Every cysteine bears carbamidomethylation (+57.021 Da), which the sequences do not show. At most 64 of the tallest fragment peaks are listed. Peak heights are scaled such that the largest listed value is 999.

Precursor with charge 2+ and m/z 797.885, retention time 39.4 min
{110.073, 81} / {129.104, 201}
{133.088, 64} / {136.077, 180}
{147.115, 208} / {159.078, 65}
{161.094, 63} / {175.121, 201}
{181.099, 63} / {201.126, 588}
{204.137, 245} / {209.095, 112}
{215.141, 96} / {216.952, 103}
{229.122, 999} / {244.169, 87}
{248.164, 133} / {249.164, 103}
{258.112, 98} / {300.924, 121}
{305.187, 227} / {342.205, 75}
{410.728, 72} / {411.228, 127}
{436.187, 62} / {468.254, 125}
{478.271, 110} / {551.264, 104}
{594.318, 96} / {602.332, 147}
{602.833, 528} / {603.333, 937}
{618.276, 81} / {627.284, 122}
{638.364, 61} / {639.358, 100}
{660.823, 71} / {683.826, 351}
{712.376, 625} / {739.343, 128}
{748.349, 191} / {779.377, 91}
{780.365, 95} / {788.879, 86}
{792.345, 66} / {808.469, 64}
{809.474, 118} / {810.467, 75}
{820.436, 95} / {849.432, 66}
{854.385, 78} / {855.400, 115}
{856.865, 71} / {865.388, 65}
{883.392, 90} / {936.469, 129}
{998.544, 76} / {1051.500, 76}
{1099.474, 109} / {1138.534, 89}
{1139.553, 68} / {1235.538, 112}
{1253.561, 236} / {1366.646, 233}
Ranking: {"VEIS(fo)SDSHPFYTGK": "70%", "VEISS(fo)DSHPFYTGK": "20%"}
These differ only in where the modification sits.
Peak identities for the leading candidate: 147.115 [y1], 204.137 [y2], 305.187 [y3], 468.254 [y4], 712.376 [y6], 849.432 [y7], 936.469 [y8], 1051.500 [y9], 1138.534 [y10], 1253.561 [y11], 627.284 [y11++], 1366.646 [y12], 683.826 [y12++], 748.349 [y13++], 229.122 [b2], 342.205 [b3], 883.392 [b8], 129.104 [y1-H2O], 618.276 [y11-H2O++], 739.343 [y13-H2O++], 865.388 [b8-H2O], 201.126 [a2], 855.400 [a8], 788.879 [parent-H2O++], 159.078 [internal-TG], 110.073 [imm H], 136.077 [imm Y]

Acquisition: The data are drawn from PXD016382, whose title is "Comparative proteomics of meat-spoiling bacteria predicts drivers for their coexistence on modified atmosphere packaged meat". Recorded for this sample: material: bacterial cells; medium: meat simulation medium; time: exponential growth phase. Enzyme used for proteolysis: trypsin. Instrument = Q Exactive HF-X; fragmentation = HCD.